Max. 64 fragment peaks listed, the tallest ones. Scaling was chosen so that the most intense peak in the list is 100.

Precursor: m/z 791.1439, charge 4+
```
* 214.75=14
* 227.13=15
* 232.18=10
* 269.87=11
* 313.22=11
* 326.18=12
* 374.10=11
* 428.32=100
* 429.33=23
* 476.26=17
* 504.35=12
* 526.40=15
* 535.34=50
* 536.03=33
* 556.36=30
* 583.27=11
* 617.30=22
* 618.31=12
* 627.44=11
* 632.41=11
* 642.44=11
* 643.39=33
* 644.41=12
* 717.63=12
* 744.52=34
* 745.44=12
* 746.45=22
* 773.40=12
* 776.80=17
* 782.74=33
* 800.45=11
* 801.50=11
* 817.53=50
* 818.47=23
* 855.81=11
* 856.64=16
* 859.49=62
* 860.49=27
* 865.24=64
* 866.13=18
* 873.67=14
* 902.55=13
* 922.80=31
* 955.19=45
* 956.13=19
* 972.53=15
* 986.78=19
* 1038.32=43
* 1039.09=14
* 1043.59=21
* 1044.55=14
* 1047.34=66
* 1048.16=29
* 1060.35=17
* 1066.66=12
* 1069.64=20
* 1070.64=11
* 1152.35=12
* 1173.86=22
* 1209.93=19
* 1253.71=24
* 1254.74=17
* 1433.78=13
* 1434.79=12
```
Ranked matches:
#1 ANKPATYAPEFQDPSKYPSPLDTSQPVGR (secure, 99%)
Elemental formula: C141H213N37O46; Precursor mass error: -0.0 ppm; Explained intensity: 73%; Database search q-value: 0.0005; Observed mass: 3160.546 Da; Specificity: one end was not made by the enzyme
Fragment assignments:
214.75 y4++
232.18 y2
313.22 y3-H2O
428.32 y4
429.33 y4 isotope
535.34 y10++
556.36 y5
627.44 y12++
643.39 y6
644.41 y6 isotope
717.63 b13++
744.52 y7
745.44 y7 isotope
746.45 b7
773.40 y14++
782.74 y21+++
817.53 b8
818.47 b8 isotope
859.49 y8
860.49 y8 isotope
865.24 y16++
873.67 b16++
922.80 y17++
955.19 b17++
972.53 y9
986.78 y18++
1038.32 b19-H2O++
1043.59 b10
1044.55 b10 isotope
1047.34 b19++
1060.35 y19++
1069.64 y10
1070.64 y10 isotope
1152.35 b21++
1209.93 b22++
1253.71 y12
1254.74 y12 isotope
1433.78 b13
1434.79 b13 isotope

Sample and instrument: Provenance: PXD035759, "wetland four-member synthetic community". The sample: organism: Ruminiclostridium cellulolyticum + Desulfovibrio vulgaris + Methanospirillum hungatei + Methanosaeta concilii; strain: H10 + Hildenborough + JF-1 + GP6; material: cells (quad-culture cell pellet); medium: modified VM medium with 10 g/L cellulose. The digestion used trypsin. Instrument = LTQ Orbitrap Elite; fragmentation = HCD. Fragment tolerance: 0.5 m/z.